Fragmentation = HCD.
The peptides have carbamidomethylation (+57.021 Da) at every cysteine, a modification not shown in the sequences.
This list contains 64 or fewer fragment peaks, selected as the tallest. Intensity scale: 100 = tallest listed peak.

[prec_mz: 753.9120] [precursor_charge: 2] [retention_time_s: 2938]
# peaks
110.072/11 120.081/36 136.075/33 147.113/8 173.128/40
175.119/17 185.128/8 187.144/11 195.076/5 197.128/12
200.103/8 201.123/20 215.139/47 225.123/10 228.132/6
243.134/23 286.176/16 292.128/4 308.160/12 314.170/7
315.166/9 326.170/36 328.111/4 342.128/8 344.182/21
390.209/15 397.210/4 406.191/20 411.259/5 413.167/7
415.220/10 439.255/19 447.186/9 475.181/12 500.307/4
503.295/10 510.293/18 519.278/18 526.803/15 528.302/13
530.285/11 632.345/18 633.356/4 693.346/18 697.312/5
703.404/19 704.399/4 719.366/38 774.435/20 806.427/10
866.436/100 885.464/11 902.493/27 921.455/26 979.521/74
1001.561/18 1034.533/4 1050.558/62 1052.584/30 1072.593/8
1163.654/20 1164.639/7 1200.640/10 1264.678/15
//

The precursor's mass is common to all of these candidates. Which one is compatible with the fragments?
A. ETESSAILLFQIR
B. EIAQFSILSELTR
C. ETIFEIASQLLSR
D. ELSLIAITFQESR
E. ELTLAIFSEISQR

E

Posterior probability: 99%
Peaks accounted for: 120.081 imm. F; 173.128 int(IS-CO); 175.119 y1; 185.128 int(LA); 201.123 int(IS); 215.139 a2; 225.123 b2-H2O; 243.134 b2; 286.176 int(TLA); 326.170 b3-H2O; 344.182 b3; 390.209 y3; 439.255 b4-H2O; 500.307 a5; 503.295 y4; 510.293 b5-H2O; 528.302 b5; 719.366 y6; 866.436 y7; 979.521 y8; 1050.558 y9; 1163.654 y10; 1264.678 y11